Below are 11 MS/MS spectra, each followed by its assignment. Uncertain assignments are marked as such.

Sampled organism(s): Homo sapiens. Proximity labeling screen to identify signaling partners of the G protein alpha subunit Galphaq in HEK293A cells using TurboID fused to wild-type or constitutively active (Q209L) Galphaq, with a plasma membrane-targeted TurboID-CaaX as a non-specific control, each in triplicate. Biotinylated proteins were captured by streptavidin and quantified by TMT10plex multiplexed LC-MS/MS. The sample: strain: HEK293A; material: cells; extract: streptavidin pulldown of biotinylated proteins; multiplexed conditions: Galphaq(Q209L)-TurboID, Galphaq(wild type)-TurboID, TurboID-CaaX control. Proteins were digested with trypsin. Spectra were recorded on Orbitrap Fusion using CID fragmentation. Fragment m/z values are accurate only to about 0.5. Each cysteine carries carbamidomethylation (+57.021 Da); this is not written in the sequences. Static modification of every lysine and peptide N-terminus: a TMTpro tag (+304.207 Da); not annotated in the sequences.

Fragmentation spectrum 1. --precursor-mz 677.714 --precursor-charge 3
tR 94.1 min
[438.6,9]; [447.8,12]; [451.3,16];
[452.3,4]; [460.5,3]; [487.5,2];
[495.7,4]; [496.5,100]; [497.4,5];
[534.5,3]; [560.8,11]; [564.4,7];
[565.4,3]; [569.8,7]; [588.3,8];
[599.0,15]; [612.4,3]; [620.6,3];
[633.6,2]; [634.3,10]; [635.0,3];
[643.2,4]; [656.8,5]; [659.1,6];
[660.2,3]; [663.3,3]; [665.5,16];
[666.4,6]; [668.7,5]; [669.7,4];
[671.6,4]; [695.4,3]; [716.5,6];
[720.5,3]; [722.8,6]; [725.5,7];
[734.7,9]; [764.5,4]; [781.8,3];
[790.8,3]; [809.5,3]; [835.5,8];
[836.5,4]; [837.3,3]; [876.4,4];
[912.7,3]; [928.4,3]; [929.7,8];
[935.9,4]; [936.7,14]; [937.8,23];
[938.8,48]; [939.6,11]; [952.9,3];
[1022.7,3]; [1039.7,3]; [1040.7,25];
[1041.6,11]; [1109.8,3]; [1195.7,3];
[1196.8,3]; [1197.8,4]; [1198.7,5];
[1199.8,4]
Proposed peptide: RTNAEN[Deamidated]EFVTIK (very likely, 95%)
Modifications: deamidation on N6; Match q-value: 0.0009; Organism: Homo sapiens
Assigned peaks:
496.5 → b6^2+
1040.7 → y6
665.5 → y3
451.3 → y1
1041.6 → y6 isotope
560.8 → b7^2+
438.6 → b5^2+
734.7 → b10^2+
564.4 → y2
666.4 → y3 isotope
876.4 → b5
452.3 → y1 isotope
764.5 → y4
565.4 → y2 isotope

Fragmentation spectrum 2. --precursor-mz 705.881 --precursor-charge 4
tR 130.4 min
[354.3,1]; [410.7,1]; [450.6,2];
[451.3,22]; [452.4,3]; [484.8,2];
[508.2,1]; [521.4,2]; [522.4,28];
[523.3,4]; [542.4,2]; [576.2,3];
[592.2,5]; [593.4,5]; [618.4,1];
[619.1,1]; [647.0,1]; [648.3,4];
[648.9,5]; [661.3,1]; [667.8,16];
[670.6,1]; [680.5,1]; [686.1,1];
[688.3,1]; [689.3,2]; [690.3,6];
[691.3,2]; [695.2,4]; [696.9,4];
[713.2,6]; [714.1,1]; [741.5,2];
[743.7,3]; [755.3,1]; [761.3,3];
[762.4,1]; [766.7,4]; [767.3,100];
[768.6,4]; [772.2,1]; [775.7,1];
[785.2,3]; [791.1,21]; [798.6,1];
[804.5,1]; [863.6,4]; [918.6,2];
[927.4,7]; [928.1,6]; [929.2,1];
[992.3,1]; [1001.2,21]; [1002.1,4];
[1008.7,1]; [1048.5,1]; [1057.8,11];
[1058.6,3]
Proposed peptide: LGEHN[Deamidated]IDVLEGNEQFINAAK (likely, 65%); else LGEHNIDVLEGN[Deamidated]EQFINAAK (long shot, 20%)
The peaks do not settle the modification site.
Organism: Sus scrofa
Assigned peaks, taking the likeliest candidate:
767.3 → b18^3+
522.4 → y2
451.3 → y1
1001.2 → b15^2+
1057.8 → b16^2+
927.4 → b14^2+
593.4 → y3
648.9 → b9^2+
523.3 → y2 isotope
863.6 → b13^2+
452.4 → y1 isotope

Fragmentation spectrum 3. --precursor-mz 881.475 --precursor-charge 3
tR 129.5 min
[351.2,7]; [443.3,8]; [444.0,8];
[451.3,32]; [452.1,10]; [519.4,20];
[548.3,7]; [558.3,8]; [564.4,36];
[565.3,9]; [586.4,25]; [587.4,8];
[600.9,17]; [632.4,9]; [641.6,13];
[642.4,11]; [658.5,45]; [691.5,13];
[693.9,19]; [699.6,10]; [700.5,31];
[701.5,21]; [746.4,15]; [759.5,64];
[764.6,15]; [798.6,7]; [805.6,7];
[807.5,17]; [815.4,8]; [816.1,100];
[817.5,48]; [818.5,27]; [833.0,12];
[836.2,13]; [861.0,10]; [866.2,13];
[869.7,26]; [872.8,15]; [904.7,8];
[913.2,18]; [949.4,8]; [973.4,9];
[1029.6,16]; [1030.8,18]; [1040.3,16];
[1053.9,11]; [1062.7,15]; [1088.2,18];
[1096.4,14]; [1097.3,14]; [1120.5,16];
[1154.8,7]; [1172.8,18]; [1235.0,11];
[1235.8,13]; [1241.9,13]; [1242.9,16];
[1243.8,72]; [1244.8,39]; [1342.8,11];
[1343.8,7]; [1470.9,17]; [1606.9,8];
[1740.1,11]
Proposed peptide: VDINAPDVDVQGPDW[Oxidation]HLK (likely, 80%); else VDINAPDVDVQGP[Oxidation]DWHLK (long shot, 5%)
The peaks do not settle the modification site.
Organism: Homo sapiens
Assigned peaks, taking the likeliest candidate:
1243.8 → b9
817.5 → b5
1244.8 → b9 isotope
564.4 → y2
451.3 → y1
700.5 → y9^2+
818.5 → b5 isotope
519.4 → b2
1172.8 → y7
807.5 → y11^2+
1470.9 → b11
1120.5 → y17^2+
1040.3 → b16^2+
1029.6 → b7
1062.7 → y16^2+
746.4 → b4
764.6 → b12^2+
691.5 → y9-18^2+
1740.1 → b14
1342.8 → b10
452.1 → y1 isotope
632.4 → b3
565.3 → y2 isotope
558.3 → y6^2+
949.4 → y14^2+
904.7 → y13-18^2+
1606.9 → b13-18
1343.8 → b10 isotope
351.2 → y3^2+
798.6 → y11-18^2+
1154.8 → y7-18

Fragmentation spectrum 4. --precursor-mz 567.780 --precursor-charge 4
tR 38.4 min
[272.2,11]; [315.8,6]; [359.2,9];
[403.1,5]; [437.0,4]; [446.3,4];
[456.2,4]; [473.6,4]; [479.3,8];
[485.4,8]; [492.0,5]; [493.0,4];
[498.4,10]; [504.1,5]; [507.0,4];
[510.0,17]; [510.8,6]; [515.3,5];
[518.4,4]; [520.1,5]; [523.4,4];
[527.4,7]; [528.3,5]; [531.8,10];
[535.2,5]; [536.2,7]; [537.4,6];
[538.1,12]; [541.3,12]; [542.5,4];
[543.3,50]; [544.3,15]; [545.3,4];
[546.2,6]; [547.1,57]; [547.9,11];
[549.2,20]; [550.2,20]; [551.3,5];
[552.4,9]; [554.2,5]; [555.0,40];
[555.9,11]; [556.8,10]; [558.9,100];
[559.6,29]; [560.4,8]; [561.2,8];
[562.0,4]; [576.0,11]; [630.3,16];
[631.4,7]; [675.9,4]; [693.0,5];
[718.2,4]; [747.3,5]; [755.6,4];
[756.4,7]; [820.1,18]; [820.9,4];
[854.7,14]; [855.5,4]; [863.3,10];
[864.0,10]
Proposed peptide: unknown

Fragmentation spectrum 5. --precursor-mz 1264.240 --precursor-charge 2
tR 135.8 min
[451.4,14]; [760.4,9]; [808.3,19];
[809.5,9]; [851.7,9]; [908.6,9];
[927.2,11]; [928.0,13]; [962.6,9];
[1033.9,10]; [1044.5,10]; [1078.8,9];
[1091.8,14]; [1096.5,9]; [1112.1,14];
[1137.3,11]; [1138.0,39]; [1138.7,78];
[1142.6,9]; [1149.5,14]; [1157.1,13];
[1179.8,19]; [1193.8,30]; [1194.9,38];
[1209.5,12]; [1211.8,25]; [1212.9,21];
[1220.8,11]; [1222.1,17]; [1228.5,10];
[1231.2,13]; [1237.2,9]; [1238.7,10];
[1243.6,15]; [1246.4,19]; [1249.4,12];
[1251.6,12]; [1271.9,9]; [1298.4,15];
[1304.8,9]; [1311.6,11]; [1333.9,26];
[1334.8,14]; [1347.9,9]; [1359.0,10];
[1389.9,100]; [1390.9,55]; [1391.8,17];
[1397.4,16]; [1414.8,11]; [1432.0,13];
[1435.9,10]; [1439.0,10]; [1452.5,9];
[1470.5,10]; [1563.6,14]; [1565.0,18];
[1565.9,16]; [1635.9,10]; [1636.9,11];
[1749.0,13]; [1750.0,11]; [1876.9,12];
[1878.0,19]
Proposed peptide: NKLNDLEEALQQAK at M+1 (very likely, 85%); else NKLN[Deamidated]DLEEALQQAK (long shot, 5%)
The 1 Da shift has two readings: isotope or deamidation.
Modifications: only the fixed ones; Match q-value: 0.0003; Organism: Homo sapiens
Assigned peaks, taking the likeliest candidate:
1193.8 → b5
1333.9 → y9
1565.0 → b8
1565.9 → b8 isotope
451.4 → y1
1091.8 → y7
1334.8 → y9 isotope
1749.0 → b10
1750.0 → b10 isotope
1636.9 → b9 isotope
1220.8 → y8
1635.9 → b9
1435.9 → b7
1078.8 → b4
851.7 → b2
962.6 → y6

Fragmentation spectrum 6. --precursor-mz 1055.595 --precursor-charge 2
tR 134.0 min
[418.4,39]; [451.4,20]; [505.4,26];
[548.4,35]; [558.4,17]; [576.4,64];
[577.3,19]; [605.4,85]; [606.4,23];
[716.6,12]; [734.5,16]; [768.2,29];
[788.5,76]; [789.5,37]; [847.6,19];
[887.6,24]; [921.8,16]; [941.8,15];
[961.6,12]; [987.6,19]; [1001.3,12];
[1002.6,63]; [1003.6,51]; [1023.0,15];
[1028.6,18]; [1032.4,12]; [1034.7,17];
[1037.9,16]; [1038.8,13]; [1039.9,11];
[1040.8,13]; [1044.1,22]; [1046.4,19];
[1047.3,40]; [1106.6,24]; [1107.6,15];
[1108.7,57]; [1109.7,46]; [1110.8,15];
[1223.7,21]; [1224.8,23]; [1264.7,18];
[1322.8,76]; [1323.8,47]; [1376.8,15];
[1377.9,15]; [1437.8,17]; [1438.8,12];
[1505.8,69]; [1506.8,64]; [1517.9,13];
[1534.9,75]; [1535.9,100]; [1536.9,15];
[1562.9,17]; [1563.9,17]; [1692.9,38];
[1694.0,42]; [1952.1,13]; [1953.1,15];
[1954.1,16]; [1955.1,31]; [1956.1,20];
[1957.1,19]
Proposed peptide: ISAPN[Deamidated]VDFNLEGPK (near certain, 99%)
Modifications: deamidation on N5; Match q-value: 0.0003; Organism: Homo sapiens
Assigned peaks:
605.4 → y3
788.5 → b5
1322.8 → y9
1534.9 → y11
1505.8 → b11
1506.8 → b11 isotope
576.4 → b3
1002.6 → b7
1108.7 → y7
1003.6 → b7 isotope
1323.8 → y9 isotope
1109.7 → y7 isotope
1694.0 → y13 isotope
418.4 → b1
1692.9 → y13
789.5 → b5 isotope
548.4 → y2 or a3
768.2 → y11^2+
505.4 → b2
887.6 → b6
606.4 → y3 isotope
1223.7 → y8
451.4 → y1
847.6 → y5
577.3 → b3 isotope
558.4 → b3-18
1562.9 → b12
1437.8 → y10
1563.9 → b12 isotope
734.5 → y4
1377.9 → b10 isotope
1376.8 → b10
1517.9 → y11-17
716.6 → y4-18
961.6 → y6
1438.8 → y10 isotope

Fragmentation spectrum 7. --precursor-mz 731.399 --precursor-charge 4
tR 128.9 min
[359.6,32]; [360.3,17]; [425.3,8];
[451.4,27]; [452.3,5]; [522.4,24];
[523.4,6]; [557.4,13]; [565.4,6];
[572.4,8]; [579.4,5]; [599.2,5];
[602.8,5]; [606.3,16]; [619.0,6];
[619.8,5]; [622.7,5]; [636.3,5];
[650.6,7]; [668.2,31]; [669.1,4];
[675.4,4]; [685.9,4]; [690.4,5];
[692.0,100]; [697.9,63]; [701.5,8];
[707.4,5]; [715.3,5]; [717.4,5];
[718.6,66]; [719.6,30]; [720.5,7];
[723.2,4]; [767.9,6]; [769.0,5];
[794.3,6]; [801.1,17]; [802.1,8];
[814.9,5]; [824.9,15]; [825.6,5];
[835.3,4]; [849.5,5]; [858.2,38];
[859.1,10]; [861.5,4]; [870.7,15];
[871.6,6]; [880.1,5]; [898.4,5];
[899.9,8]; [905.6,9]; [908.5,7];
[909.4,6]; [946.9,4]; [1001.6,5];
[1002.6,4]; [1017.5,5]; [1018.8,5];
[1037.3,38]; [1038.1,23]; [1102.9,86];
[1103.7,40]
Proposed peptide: VIEGHSMVDESLITGEAMPVAK at M+1 (near certain, 99%)
Modifications: only the fixed ones; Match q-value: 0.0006; Organism: Homo sapiens
Assigned peaks:
1102.9 → b18^2+
718.6 → y4
1037.3 → b17^2+
858.2 → b13^2+
719.6 → y4 isotope
451.4 → y1
522.4 → y2
425.3 → y5^2+
701.5 → b10^2+ or y4-17
523.4 → y2 isotope
1001.6 → b16^2+
452.3 → y1 isotope

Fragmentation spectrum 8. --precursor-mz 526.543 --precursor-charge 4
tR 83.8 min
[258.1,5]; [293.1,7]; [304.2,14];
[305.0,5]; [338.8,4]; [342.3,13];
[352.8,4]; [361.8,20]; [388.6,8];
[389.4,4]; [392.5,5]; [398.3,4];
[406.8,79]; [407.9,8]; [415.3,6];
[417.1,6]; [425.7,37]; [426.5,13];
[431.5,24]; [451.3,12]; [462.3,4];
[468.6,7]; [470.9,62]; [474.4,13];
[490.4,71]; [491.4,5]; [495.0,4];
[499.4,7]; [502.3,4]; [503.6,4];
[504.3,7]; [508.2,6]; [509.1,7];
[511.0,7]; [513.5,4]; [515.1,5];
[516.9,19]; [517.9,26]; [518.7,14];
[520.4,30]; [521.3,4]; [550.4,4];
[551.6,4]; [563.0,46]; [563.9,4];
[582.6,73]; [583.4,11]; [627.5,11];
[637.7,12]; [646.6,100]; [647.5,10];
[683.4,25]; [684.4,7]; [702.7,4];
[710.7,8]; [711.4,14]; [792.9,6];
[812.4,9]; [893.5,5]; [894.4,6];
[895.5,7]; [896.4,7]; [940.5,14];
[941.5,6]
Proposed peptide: SQYEQLAEQN[Deamidated]RK (very likely, 95%)
Modifications: deamidation on N10; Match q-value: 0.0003; Organism: Homo sapiens
Assigned peaks:
646.6 → y8^2+
406.8 → b4^2+
582.6 → y7^2+
490.4 → y5^2+
470.9 → b5^2+
563.0 → b7^2+
425.7 → y4^2+
520.4 → b2
683.4 → b3
431.5 → y8^3+
361.8 → y3^2+
516.9 → y6-18^2+
304.2 → y2^2+
940.5 → b5
474.4 → y9^3+
451.3 → y1
627.5 → b8^2+
812.4 → b4
388.6 → y7^3+
710.7 → y9^2+
684.4 → b3 isotope
941.5 → b5 isotope
502.3 → b2-18
521.3 → b2 isotope

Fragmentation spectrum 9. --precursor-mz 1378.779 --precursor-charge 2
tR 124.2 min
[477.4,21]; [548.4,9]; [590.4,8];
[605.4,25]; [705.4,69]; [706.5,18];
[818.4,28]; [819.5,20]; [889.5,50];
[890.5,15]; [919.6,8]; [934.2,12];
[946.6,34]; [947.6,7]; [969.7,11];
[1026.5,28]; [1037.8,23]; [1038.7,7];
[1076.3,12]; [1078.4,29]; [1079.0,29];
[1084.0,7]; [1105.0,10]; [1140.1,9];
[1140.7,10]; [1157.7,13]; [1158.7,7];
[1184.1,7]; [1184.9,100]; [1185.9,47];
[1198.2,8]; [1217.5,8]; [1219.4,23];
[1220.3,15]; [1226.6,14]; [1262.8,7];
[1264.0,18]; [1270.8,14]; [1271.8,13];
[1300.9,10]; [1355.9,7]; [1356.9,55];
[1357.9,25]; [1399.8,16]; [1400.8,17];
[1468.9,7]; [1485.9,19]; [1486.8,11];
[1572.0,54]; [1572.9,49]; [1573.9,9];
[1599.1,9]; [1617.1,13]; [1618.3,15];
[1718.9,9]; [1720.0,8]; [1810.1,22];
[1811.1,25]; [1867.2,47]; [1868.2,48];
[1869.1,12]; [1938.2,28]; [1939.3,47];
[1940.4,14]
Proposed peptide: GDLDIAGPNLEGDFKGPK at M+1 (very likely, 85%); else GDLDIAGPN[Deamidated]LEGDFKGPK (long shot, 10%)
The 1 Da shift has two readings: isotope or deamidation.
Modifications: only the fixed ones; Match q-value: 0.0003; Organism: Homo sapiens
Assigned peaks, taking the likeliest candidate:
1184.9 → y5
705.4 → b4
1356.9 → y7
1572.0 → b13
889.5 → b6
1572.9 → b13 isotope
1868.2 → y12 isotope
1867.2 → y12
1185.9 → y5 isotope
946.6 → b7
818.4 → b5
1938.2 → y13
1357.9 → y7 isotope
605.4 → y3
1811.1 → y11 isotope
1037.8 → y4
1810.1 → y11
477.4 → b2
1485.9 → y8
706.5 → b4 isotope
1400.8 → b11 isotope
1399.8 → b11
890.5 → b6 isotope
1270.8 → b10
1271.8 → b10 isotope
1157.7 → b9
1076.3 → b15^2+
934.2 → y12^2+
1486.8 → y8 isotope
969.7 → y13^2+
1140.7 → b9-17
1599.1 → y9
548.4 → y2
1718.9 → b14
590.4 → b3
1720.0 → b14 isotope
1038.7 → y4 isotope
1468.9 → y8-17
1158.7 → b9 isotope
947.6 → b7 isotope
1084.0 → y15^2+

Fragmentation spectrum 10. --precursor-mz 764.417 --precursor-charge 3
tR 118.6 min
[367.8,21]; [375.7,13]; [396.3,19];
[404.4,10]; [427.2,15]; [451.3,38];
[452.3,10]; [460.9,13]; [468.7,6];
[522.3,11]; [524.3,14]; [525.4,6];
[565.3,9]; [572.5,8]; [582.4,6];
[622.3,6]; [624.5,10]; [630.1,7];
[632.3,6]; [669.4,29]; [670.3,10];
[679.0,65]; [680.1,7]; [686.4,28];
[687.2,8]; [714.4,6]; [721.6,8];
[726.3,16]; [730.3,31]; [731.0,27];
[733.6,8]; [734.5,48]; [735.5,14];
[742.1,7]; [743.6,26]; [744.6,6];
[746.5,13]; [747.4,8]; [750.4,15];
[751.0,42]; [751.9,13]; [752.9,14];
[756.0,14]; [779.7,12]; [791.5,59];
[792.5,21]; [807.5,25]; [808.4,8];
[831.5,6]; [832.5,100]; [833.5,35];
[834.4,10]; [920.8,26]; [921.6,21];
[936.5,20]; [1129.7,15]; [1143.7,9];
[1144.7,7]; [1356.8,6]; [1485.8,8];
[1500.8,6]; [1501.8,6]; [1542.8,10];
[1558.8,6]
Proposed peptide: VDVDVPDVN[Deamidated]IEGPDAK (very likely, 95%)
Modifications: deamidation on N9; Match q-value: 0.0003; Organism: Homo sapiens
Assigned peaks:
832.5 → b5
791.5 → y5
734.5 → y4
751.0 → b11^2+
451.3 → y1
833.5 → b5 isotope
730.3 → y11^2+
686.4 → b10^2+
792.5 → y5 isotope
396.3 → y5^2+
735.5 → y4 isotope
460.9 → y6^2+
779.7 → b12^2+ or y12^2+
522.3 → y2
624.5 → y9^2+
404.4 → b1
452.3 → y1 isotope
1143.7 → b8
733.6 → b4
572.5 → b8^2+
721.6 → y11-18^2+
1144.7 → b8 isotope
630.1 → b9^2+
742.1 → b11-18^2+
1500.8 → b11
1558.8 → y12
1501.8 → b11 isotope

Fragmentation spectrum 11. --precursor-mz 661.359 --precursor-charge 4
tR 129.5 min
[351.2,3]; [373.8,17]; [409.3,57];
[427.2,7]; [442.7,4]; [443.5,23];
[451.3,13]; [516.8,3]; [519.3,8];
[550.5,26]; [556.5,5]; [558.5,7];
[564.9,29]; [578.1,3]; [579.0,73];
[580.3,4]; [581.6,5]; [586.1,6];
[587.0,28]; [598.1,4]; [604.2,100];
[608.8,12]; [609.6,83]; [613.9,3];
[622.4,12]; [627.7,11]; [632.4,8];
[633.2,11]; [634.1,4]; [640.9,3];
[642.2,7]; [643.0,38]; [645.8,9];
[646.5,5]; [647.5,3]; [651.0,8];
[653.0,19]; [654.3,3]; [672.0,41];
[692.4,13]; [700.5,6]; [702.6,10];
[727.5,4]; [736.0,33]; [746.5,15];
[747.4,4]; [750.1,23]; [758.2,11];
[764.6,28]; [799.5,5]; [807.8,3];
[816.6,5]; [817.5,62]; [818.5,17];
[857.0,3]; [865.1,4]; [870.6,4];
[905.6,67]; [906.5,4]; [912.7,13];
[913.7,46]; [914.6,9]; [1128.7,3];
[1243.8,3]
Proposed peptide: VDINAPDVDVQGPDW[Oxidation]HLK (toss-up, 60%); else VDINAPDVDVQGP[Oxidation]DWHLK (long shot, 5%)
The peaks do not settle the modification site.
Assigned peaks, taking the likeliest candidate:
609.6 → y13^3+
817.5 → b5
409.3 → b5^2+
913.7 → y13^2+
672.0 → b10^2+
736.0 → b11^2+
564.9 → b8^2+
587.0 → y7^2+
764.6 → b12^2+
818.5 → b5 isotope
373.8 → b4^2+
746.5 → b4
451.3 → y1
622.4 → b9^2+
758.2 → y10^2+
633.2 → y14^3+
519.3 → b2
651.0 → y8^2+
632.4 → b3
558.5 → y6^2+
700.5 → y9^2+
799.5 → b5-18
865.1 → y12^2+
870.6 → b14^2+
747.4 → b4 isotope
1128.7 → b8
1243.8 → b9